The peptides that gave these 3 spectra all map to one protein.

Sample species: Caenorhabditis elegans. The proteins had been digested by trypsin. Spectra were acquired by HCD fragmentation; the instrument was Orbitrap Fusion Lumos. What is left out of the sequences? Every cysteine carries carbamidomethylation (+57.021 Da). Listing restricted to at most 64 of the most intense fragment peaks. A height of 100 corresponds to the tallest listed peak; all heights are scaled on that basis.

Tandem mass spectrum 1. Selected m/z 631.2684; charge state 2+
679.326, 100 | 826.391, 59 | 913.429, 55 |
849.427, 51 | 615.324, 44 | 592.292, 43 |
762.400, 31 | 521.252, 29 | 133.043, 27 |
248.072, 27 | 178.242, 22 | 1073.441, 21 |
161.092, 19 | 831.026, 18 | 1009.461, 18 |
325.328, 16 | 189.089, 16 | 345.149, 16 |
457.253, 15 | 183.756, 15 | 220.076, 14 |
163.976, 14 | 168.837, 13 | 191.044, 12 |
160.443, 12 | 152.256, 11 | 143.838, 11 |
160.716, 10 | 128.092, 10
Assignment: TSCSFSAAM(+15.99)QR
ID confidence: near certain
Peak annotations: 521.252 is y4; 592.292 is y5; 679.326 is y6; 826.391 is y7; 913.429 is y8; 189.089 is b2; 457.253 is y4-CH4SO; 615.324 is y6-CH4SO; 762.400 is y7-CH4SO; 849.427 is y8-CH4SO; 1009.461 is y9-CH4SO; 161.092 is a2; 220.076 is SC-CO internal; 248.072 is SC internal; 133.043 is immonium C(cam)

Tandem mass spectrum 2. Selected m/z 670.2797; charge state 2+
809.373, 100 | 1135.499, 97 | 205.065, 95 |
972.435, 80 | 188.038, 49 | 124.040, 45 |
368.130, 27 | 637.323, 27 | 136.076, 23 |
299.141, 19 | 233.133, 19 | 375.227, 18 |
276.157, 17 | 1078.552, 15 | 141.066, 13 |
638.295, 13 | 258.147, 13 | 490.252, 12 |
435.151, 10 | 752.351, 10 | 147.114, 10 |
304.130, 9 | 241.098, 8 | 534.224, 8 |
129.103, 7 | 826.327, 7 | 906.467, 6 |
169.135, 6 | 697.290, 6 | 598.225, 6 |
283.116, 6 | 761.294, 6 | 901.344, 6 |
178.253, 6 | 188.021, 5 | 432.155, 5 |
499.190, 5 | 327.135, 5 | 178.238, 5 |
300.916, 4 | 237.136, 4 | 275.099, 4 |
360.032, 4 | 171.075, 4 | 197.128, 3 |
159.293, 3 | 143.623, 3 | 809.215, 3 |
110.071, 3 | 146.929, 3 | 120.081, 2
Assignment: GM(+15.99)YYGDFDVEK
ID confidence: near certain
Peak annotations: 147.114 is y1; 276.157 is y2; 375.227 is y3; 490.252 is y4; 637.323 is y5; 752.351 is y6; 809.373 is y7; 972.435 is y8; 1135.499 is y9; 205.065 is b2; 368.130 is b3; 129.103 is y1-H2O; 258.147 is y2-H2O; 141.066 is b2-CH4SO; 304.130 is b3-CH4SO; 901.344 is b8-CH4SO; 299.141 is YY-CO internal; 327.135 is YY internal; 435.151 is GDFD internal; 120.081 is immonium F; 136.076 is immonium Y

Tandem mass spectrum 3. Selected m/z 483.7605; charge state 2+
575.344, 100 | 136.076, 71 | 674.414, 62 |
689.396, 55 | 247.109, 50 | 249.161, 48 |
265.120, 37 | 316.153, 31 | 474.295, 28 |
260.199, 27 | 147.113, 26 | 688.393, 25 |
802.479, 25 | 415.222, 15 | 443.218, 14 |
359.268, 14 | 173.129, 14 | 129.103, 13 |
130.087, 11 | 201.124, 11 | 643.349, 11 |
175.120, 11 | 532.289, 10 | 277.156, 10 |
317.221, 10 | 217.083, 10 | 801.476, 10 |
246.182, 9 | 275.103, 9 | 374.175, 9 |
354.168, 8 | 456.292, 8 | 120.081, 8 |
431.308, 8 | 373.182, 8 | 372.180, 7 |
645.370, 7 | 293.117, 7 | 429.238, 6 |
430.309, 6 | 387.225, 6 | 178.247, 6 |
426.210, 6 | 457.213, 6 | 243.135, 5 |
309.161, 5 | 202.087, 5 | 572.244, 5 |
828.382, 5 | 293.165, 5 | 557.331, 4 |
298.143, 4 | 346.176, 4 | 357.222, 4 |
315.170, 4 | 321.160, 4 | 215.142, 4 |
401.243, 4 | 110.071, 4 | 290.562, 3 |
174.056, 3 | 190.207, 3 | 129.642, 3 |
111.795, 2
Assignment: EYVTDVIK
ID confidence: near certain
Peak annotations: 147.113 is y1; 260.199 is y2; 359.268 is y3; 474.295 is y4; 575.344 is y5; 674.414 is y6; 293.117 is b2; 129.103 is y1-H2O; 130.087 is y1-NH3; 557.331 is y5-H2O; 275.103 is b2-H2O; 374.175 is b3-H2O; 265.120 is a2; 173.129 is VT-CO internal; 201.124 is VT internal; 217.083 is TD internal; 298.143 is VTD-H2O internal; 316.153 is VTD internal; 415.222 is VTDV internal; 429.238 is TDVI internal; 136.076 is immonium Y
Likely also present: YLEEIAVK, charge 2, m/z 482.77; its peaks: 246.182 is y2; 277.156 is b2; 317.221 is y3; 430.309 is y4; 688.393 is y6; 801.476 is y7

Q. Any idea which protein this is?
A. Multifunctional protein pyr-1 (pyr-1, Q18990).